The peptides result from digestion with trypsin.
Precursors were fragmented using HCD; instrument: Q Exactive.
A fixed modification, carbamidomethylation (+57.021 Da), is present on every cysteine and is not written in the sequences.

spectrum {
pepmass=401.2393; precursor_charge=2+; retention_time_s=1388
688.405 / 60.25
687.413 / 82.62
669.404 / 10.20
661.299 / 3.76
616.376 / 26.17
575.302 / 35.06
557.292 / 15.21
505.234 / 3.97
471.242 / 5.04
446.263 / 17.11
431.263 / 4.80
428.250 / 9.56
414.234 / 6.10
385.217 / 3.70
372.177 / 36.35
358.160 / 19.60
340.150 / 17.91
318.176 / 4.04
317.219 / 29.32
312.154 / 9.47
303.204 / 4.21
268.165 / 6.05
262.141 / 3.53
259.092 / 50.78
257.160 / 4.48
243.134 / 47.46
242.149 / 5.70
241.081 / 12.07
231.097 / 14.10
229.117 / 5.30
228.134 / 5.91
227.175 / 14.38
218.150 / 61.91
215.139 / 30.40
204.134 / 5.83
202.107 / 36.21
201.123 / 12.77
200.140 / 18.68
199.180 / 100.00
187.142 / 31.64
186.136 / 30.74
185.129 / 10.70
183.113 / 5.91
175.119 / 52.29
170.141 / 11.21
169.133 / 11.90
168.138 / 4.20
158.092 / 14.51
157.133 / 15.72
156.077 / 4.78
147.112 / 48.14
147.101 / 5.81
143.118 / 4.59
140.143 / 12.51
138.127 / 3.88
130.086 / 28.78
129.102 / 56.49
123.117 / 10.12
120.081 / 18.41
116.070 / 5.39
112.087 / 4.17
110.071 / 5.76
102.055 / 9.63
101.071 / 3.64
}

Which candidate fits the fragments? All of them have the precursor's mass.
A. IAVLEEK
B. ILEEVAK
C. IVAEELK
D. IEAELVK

B, i.e. ILEEVAK. Match counts for b and y ions: 2 for A, 6 for B, 1 for C and 2 for D.

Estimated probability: 99%
Ions assigned: 147.112 is y1, 218.150 is y2, 317.219 is y3, 446.263 is y4, 575.302 is y5, 227.175 is b2, 129.102 is y1-H2O, 130.086 is y1-NH3, 200.140 is y2-H2O, 201.123 is y2-NH3, 428.250 is y4-H2O, 557.292 is y5-H2O, 199.180 is a2, 340.150 is internal-EEV-H2O, 358.160 is internal-EEV, 372.177 is internal-LEE, 471.242 is internal-LEEV, 102.055 is imm(E)